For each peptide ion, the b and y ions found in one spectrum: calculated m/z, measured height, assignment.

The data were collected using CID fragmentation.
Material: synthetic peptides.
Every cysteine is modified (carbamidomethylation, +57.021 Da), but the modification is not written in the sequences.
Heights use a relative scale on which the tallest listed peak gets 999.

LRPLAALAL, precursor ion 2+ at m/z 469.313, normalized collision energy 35
{403.766, 999}(b8^2) {735.488, 170}(b7) {368.247, 130}(b7^2) {806.525, 90}(b8)
{203.139, 80}(y2) {622.404, 40}(b6) {270.192, 30}(b2) {668.434, 30}(y7)
{316.223, 20}(y3) {387.260, 20}(y4) {551.366, 20}(b5)

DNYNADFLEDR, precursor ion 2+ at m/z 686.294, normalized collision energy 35
{794.368, 999}(y6) {979.448, 809}(y8) {865.405, 659}(y7) {532.273, 500}(y4)
{419.188, 470}(y3) {578.221, 460}(b5) {571.759, 390}(y9^2) {1142.511, 340}(y9)
{679.341, 320}(y5) {953.400, 230}(b8) {290.146, 200}(y2) {230.077, 170}(b2)
{393.140, 140}(b3) {840.316, 140}(b7) {507.183, 130}(b4) {490.228, 110}(y8^2)
{1082.443, 110}(b9) {1197.469, 40}(b10) {628.781, 30}(y10^2) {693.247, 30}(b6)

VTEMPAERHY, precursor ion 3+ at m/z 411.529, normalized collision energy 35
{516.732, 999}(y8^2) {567.256, 420}(y9^2) {201.123, 100}(b2) {386.690, 100}(y6^2)
{452.211, 90}(y7^2) {558.259, 40}(b5) {772.374, 30}(y6) {526.253, 20}(b9^2)
{182.081, 10}(y1)